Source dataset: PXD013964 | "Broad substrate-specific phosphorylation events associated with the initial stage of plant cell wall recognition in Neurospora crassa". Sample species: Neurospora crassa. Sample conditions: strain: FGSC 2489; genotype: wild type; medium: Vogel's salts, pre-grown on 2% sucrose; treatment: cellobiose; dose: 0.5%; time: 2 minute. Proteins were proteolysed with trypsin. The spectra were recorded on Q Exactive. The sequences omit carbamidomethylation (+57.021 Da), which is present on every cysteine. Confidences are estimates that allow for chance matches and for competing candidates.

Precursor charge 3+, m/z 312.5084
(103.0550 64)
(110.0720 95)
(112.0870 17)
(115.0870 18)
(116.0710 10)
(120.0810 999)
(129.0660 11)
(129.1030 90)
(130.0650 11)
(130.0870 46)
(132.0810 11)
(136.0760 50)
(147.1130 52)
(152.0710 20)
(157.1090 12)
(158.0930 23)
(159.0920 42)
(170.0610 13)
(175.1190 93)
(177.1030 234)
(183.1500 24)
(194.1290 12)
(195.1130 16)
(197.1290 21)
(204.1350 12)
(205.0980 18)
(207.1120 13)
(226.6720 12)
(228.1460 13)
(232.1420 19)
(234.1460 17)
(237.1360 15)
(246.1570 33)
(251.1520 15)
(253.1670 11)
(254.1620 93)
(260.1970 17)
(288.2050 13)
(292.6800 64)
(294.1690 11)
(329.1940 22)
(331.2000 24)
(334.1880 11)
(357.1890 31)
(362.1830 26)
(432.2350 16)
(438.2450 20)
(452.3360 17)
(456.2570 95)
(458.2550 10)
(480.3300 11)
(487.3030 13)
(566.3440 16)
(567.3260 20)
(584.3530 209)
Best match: FGFPRPSK (99%)
PTMs: none
Chemical formula: C45H66N12O10
Explained intensity: 67%
Backbone bonds with an ion: 6 of 7
Source protein: Rhodanese domain-containing protein (NCU05279, Q7S8K6)
Residues: 166-173
Precursor neutral mass: 934.503 Da
Order not fixed by the main ion series: F1-G2
Labelled peaks: 120.08 = imm. F; 177.10 = a2; 584.35 = y5; 254.16 = int(PR); 129.10 = y1-H2O; 292.68 = y5^2+; 147.11 = y1; 130.09 = y1-NH3; 331.20 = y3; 567.33 = y5-NH3; 438.25 = int(PRPS); 205.10 = b2; 112.09 = imm. R-NH3; 234.15 = y2; 566.34 = y5-H2O; 487.30 = y4; 458.26 = int(GFPR)